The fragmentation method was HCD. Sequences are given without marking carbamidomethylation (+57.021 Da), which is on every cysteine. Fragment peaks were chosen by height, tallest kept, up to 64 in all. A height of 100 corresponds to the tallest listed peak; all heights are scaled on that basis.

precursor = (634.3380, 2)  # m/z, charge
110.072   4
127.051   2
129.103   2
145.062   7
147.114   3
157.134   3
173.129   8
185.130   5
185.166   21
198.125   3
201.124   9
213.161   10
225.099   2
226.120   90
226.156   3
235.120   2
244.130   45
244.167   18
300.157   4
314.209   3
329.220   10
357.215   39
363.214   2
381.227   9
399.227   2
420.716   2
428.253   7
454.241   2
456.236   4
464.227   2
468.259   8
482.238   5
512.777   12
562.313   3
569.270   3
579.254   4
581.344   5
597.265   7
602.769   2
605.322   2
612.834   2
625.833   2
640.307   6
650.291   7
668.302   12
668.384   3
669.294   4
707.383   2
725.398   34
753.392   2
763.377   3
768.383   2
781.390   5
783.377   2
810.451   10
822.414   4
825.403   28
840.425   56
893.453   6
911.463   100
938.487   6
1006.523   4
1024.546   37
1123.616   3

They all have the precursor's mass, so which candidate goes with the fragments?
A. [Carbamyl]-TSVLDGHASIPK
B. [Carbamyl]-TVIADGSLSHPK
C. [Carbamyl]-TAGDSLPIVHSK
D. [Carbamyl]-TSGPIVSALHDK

It is B, [Carbamyl]-TVIADGSLSHPK. Matched b and y ions: 5 for A, 18 for B, 4 for C and 5 for D.

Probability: 99%
Identified fragments: {"immonium H": 110.072, "y1-H2O": 129.103, "b1": 145.062, "y1": 147.114, "internal IA-CO": 157.134, "internal SL-CO": 173.129, "internal IA": 185.130, "internal VI-CO": 185.166, "internal SL": 201.124, "internal VI": 213.161, "internal SH": 225.099, "b2-H2O": 226.120, "y2-H2O": 226.156, "internal HP": 235.120, "b2": 244.130, "y2": 244.167, "internal IAD": 300.157, "a3": 329.220, "b3": 357.215, "y3-H2O": 363.214, "y3": 381.227, "internal VIAD": 399.227, "y8²⁺": 420.716, "b4": 428.253, "y9²⁺": 456.236, "y4": 468.259, "y10²⁺": 512.777, "y11²⁺": 562.313, "y5": 581.344, "y7-H2O": 707.383, "y7": 725.398, "y8-H2O": 822.414, "y8": 840.425, "y9-H2O": 893.453, "y9": 911.463, "y10": 1024.546, "y11": 1123.616}